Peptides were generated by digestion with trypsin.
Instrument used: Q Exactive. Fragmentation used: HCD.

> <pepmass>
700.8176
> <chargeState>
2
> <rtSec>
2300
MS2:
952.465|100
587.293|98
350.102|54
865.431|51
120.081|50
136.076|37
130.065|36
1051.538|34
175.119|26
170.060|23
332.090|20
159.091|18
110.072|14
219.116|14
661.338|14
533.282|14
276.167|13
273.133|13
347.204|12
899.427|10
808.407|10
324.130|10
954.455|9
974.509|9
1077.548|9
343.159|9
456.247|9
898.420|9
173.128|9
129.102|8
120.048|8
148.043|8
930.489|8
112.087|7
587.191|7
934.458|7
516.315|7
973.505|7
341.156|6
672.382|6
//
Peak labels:
* 175.12 = y1
* 276.17 = y2
* 347.20 = y3
* 533.28 = y4
* 661.34 = y5
* 808.41 = y6
* 865.43 = y7
* 952.47 = y8
* 1051.54 = y9
* 350.10 = b3
* 934.46 = y8-H2O
* 332.09 = b3-H2O
* 112.09 = imm(R-NH3)
* 120.08 = imm(F)
* 159.09 = imm(W)
Matches:
  DSM[Oxidation]VSGFQWATR (confident, 99%)
Mods: oxidation on M3
Chemical formula: C60H89N17O20S
Calculated mass: 1399.6190 Da
Bond coverage: 9 of 11
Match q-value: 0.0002
From protein: Elongation factor 2 (BJF96_g2398, A0A2J8CTE7)
Species: Verticillium dahliae
Order not fixed by the main ion series: D1-M3